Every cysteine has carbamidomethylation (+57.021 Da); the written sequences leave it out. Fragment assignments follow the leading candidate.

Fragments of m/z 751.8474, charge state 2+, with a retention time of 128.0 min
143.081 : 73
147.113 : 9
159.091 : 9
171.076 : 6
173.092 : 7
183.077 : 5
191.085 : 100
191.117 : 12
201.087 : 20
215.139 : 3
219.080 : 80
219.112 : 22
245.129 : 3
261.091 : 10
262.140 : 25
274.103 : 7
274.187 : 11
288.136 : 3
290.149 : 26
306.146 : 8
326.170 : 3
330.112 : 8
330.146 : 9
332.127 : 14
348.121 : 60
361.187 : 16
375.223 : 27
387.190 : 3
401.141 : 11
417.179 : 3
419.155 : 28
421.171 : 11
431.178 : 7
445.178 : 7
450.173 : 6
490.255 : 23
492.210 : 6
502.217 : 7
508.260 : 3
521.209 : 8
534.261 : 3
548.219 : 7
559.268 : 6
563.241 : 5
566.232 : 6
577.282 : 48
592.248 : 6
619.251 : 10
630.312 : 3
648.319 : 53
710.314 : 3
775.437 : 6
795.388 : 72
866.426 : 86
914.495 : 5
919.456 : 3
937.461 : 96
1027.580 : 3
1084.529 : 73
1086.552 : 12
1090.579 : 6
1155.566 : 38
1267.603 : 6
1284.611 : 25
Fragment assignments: 147.113 y1 +K | 262.140 y2 +D | 375.223 y3 +L | 490.255 y4 +D | 577.282 y5 +S | 648.319 y6 +A | 795.388 y7 +F | 866.426 y8 +A | 937.461 y9 +A | 1084.529 y10 +F | 1155.566 y11 +A | 1284.611 y12 +E | 219.080 b2 +SM | 348.121 b3 +E | 419.155 b4 +A | 566.232 b5 +F | 559.268 y5-H2O | 630.312 y6-H2O | 919.456 y9-H2O | 534.261 y10-NH3 2+ | 330.112 b3-H2O | 548.219 b5-H2O | 619.251 b6-H2O | 191.085 a2 | 143.081 internal AA | 173.092 internal EA-CO | 183.077 internal EA-H2O | 191.117 internal AF-CO | 201.087 internal EA | 219.112 internal AF | 261.091 internal ME | 274.103 internal ASD | 288.136 internal FAS-H2O | 290.149 internal AFA | 306.146 internal FAS | 332.127 internal MEA | 361.187 internal AFAA | 387.190 internal ASDL | 421.171 internal FASD | 431.178 internal SDLD
Call: SMEAFAAFASDLDK [99%]
Modified residues: none
Theoretical neutral mass: 1501.6759 Da
Matched intensity: 88%
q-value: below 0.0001
Protein: ATP synthase subunit alpha (atpA, Q6MGM5)
Order not fixed by the main ion series: S1-M2

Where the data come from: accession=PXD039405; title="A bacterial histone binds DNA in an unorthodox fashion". Sample conditions: organism: Bdellovibrio bacteriovorus; material: cells; extract: whole cell extract; method: Q Exactive, HCD, 120 min gradient. Enzyme used for proteolysis: trypsin. These are HCD spectra.